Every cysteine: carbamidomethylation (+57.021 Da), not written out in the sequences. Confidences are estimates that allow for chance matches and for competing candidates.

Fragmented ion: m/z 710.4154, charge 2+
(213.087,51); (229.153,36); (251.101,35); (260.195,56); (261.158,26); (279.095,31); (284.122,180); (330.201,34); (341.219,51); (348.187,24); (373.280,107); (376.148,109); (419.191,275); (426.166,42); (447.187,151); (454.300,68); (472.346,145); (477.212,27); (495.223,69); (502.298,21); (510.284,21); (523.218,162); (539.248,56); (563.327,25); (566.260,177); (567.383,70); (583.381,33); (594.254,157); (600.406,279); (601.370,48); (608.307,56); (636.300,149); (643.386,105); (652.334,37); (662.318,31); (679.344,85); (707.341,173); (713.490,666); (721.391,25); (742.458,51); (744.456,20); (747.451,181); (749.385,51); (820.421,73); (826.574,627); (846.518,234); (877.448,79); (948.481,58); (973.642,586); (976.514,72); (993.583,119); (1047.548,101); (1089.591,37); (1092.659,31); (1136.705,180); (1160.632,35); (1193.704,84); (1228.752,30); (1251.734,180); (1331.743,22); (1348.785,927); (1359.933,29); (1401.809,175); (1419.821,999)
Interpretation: APDYFLLQVLLK
Conf.: 99%
Competing matches: none found
Modified residues: none
Formula: C70H110N14O17
Monoisotopic mass: 1418.8173 Da
Mass error: -0.8 ppm
Bond coverage: 10 of 11
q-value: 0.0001
Protein match: SUMO-activating enzyme subunit 1 (Sae1, Q9R1T2)
Protein positions: 241-252
Specificity: one end was not made by the enzyme
Order not fixed by the main ion series: L11-K12
Assignments:
260.195,y(2)
373.280,y(3)
472.346,y(4)
600.406,y(5)
713.490,y(6)
826.574,y(7)
973.642,y(8)
1136.705,y(9)
1251.734,y(10)
1348.785,y(11)
284.122,b(3)
447.187,b(4)
594.254,b(5)
707.341,b(6)
820.421,b(7)
948.481,b(8)
1047.548,b(9)
1160.632,b(10)
583.381,y(5)-NH3
419.191,a(4)
566.260,a(5)
679.344,a(6)
1419.821,p
213.087,PD internal
251.101,DY-CO internal
261.158,FL internal
279.095,DY internal
341.219,LQV internal
376.148,PDY internal
426.166,DYF internal
454.300,LLQV internal
502.298,FLLQ internal
523.218,PDYF internal
539.248,DYFL internal
636.300,PDYFL internal
749.385,PDYFLL internal

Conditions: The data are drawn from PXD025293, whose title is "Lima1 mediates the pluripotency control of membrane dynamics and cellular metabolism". This one is from Mus musculus. The sample: treatment: proximity-dependent biotinylation of Lima1 interactors; extract: anti-biotin antibody enrichment of biotinylated peptides. enzyme=trypsin. Instrument used: timsTOF Pro. Processing: isotope clusters collapsed and converted to charge 1; other peaks left as measured.